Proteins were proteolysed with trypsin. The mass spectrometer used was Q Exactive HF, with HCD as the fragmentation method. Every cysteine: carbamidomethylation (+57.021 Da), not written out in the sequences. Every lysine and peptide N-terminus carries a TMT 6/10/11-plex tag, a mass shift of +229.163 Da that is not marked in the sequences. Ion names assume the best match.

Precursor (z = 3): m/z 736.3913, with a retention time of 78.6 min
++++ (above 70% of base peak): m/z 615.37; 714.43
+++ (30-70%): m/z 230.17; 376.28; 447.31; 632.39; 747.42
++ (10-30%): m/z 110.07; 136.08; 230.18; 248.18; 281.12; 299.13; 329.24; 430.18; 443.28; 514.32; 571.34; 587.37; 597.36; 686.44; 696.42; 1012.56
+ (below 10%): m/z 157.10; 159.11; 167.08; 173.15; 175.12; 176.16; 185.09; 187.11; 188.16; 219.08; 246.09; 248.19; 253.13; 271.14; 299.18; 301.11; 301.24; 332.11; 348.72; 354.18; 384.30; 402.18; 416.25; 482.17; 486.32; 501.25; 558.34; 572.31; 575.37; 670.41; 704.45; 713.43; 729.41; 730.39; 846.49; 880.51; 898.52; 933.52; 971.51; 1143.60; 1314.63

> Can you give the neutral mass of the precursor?
2206.152 Da, which is the difference m/z − 1.00728 multiplied by 3.

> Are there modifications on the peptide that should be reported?
Yep: deamidation on N13.

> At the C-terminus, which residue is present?
K = lysine.

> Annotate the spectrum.
y1 +K 376.28, y2 +A 447.31, y3 +Q 575.37, y4 +G 632.39, y5 +N[Deamidated] 747.42, y6 +V 846.49, y7 +S 933.52, b1 +V 329.24, b2 +N 443.28, b3 +A 514.32, b4 +T 615.37, b5 +V 714.43, b7 +PS 898.52, b8 +N 1012.56, b9 +M 1143.60, y3-17 558.34, b4-18 597.36, b5-18 696.42, b7-18 880.51, a1 301.24, a3 486.32, a4 587.37, a5 686.44, p-18(3+) 730.39, internal-PS-28 157.10, internal-SV-28 159.11, internal-PS-18 167.08, internal-PS 185.09, internal-SV 187.11, internal-MS 219.08, internal-NM 246.09, internal-PSN-18 281.12, internal-PSN 299.13, internal-N[Deamidated]GQ 301.11, internal-PSNM 430.18, tag ion 230.17

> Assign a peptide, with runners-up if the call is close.
VNATVPSNMMSVN[Deamidated]GQAK [near certain, 99%]